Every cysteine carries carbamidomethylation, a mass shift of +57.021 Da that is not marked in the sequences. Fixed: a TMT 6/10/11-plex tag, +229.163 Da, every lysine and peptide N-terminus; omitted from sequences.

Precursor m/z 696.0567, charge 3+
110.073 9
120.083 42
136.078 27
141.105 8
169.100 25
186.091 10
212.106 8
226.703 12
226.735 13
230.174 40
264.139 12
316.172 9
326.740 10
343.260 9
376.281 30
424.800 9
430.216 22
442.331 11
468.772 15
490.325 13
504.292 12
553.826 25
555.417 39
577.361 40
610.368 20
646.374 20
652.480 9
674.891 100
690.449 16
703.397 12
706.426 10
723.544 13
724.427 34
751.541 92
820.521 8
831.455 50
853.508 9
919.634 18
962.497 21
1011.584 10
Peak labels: b6 at 831.46, y3 at 577.36, whole tag at 230.17, y1 at 376.28, imm Y at 136.08, y8-H2O 2+ at 553.83, GQMI internal at 430.22, b7 at 962.50, b4 at 646.37, y4 at 690.45, y2 at 490.33, b5 at 703.40, y7 at 1011.58, y5 at 853.51
Proposed peptides:
1. ETSVGQMISAYLSNK | 0.99
Modifications: only the fixed ones
Elemental formula: C85[13C]8H154N20[15N]2O29S
Monoisotopic mass: 2085.1182 Da
Precursor mass error: +14.4 ppm
Bond coverage: 10 of 14
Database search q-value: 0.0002
Precursor neutral mass: 2085.148 Da
Order not shown by the fragments: E1-V4, S9-A10

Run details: Sample from Arabidopsis thaliana. Sample conditions: material: whole seedlings. The protease here was trypsin. Instrument: Q Exactive, HCD.